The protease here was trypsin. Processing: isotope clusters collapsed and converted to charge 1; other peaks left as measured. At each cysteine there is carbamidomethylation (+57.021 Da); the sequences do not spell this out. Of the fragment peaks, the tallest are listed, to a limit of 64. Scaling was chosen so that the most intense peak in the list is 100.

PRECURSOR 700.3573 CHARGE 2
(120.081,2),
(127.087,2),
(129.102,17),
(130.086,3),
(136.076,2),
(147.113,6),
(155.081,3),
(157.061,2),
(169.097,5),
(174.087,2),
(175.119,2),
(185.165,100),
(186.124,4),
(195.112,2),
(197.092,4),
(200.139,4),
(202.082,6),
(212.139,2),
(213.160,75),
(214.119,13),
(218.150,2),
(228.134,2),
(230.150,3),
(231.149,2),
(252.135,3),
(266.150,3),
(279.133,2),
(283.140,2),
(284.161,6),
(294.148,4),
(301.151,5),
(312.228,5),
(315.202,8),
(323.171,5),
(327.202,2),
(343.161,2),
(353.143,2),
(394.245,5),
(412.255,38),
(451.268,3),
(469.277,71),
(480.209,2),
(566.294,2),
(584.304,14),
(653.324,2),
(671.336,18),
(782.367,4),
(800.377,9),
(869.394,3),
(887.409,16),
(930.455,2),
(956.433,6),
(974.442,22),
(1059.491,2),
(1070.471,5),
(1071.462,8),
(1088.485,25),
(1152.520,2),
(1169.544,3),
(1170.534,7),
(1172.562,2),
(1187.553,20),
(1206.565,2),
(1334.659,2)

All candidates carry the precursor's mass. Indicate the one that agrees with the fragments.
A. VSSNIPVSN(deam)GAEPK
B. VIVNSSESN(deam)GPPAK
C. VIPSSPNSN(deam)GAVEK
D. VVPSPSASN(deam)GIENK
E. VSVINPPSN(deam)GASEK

Choose B, VIVNSSESN(deam)GPPAK. Ion matches (b and y): 1 for A, 14 for B, 3 for C, 1 for D and 2 for E.

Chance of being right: 0.99
Peak identities:
int GP-CO: 127.087
y1-H2O: 129.102
y1-NH3: 130.086
y1: 147.113
int GP: 155.081
int PA: 169.097
int NS-CO: 174.087
a2: 185.165
int VN-CO: 186.124
int PP: 195.112
y2-H2O: 200.139
int NS: 202.082
b2: 213.160
int VN: 214.119
y2: 218.150
int GPP: 252.135
int PPA: 266.150
int VNS-H2O: 283.140
int VNS: 301.151
b3: 312.228
y3: 315.202
int GPPA: 323.171
int IVN: 327.202
y4-H2O: 394.245
y4: 412.255
y5: 469.277
y6: 584.304
y7-H2O: 653.324
y7: 671.336
y8-H2O: 782.367
y8: 800.377
y9-H2O: 869.394
y9: 887.409
y10-H2O: 956.433
y10: 974.442
y11-H2O: 1070.471
y11-NH3: 1071.462
y11: 1088.485
y12-H2O: 1169.544
y12-NH3: 1170.534
y12: 1187.553